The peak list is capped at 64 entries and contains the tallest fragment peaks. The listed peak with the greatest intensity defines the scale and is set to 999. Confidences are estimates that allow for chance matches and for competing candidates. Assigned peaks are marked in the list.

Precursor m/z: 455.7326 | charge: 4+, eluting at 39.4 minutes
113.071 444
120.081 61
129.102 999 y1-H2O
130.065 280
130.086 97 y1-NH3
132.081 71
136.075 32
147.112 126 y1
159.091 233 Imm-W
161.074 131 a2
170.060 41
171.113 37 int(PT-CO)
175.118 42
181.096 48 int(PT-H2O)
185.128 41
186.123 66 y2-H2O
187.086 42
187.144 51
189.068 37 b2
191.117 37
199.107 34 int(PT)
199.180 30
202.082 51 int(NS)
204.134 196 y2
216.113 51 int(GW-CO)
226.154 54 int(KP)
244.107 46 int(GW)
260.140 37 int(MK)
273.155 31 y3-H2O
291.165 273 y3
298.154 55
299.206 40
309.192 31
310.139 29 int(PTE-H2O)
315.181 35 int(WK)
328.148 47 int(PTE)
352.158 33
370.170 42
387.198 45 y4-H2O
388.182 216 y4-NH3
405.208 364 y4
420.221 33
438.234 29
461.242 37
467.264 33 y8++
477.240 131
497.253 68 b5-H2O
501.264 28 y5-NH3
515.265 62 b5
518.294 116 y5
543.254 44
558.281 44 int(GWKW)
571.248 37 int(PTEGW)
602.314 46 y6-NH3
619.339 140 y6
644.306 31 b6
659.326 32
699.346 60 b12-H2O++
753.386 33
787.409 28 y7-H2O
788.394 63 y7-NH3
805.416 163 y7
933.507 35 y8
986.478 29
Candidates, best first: {"GMKPTEGWKWTLNSGK": "99%"}
Mods: none
Formula: C82H126N22O23S
Monoisotopic mass: 1818.9087 Da
Backbone bonds with an ion: 11 of 15
Species: Homo sapiens

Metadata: The sample originates from Homo sapiens. The digesting enzyme was trypsin. Fragmentation technique: HCD.